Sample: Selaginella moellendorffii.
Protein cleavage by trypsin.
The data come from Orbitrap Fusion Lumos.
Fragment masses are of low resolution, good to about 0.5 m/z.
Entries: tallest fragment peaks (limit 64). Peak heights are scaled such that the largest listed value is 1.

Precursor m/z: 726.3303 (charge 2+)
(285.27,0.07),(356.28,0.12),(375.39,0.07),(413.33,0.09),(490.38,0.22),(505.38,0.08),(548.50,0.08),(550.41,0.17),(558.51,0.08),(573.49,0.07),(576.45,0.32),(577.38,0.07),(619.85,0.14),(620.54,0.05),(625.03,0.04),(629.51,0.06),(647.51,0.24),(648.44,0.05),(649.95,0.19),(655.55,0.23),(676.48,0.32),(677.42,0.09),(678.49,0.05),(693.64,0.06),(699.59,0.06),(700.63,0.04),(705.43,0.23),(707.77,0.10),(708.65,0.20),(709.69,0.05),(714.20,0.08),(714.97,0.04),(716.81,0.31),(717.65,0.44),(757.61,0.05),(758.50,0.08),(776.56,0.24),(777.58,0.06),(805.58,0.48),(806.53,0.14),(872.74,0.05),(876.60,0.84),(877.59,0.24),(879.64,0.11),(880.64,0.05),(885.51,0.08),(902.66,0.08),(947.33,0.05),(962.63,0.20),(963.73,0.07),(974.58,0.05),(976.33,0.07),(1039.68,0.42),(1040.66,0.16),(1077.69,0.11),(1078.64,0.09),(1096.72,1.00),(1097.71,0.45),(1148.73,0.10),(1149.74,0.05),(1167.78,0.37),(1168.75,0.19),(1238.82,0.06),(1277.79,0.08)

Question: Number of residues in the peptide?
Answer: Residues: 14.

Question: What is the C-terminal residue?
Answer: Arginine, written R.

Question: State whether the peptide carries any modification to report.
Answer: The answer is no.

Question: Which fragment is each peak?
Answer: y3 375.39; y4 490.38; y5 676.48; y6 805.58; y7 876.60; y8 1039.68; y9 1096.72; y10 1167.78; y11 1238.82; y12^2 655.55; b4 285.27; b5 356.28; b6 413.33; b7 576.45; b8 647.51; b9 776.56; b10 962.63; b11 1077.69; b12 1148.73; b13 1277.79; b7-18 558.51; b8-18 629.51; b9-18 758.50; a7 548.50; precursor-18^2 717.65; b7 iso1 577.38; b8 iso1 648.44; y5 iso1 677.42; b9 iso1 777.58; y6 iso1 806.53; y7 iso1 877.59; b10 iso1 963.73; y8 iso1 1040.66; y9 iso1 1097.71; y10 iso1 1168.75

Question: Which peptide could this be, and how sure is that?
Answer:
1. AAAAAGYAEWDAER, almost certain

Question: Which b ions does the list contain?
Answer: b4, b5, b6, b7, b8, b9, b10, b11, b12 and b13.

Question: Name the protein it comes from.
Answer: etheroleic acid synthase (CYP74K3, D8S631), residues 141 to 154 (shared; other genes: 1).

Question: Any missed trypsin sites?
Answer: Missed sites: 0.

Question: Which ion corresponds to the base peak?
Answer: m/z 1096.72 is labelled y9, which refers to the last 9 residues (GYAEWDAER), charge 1+.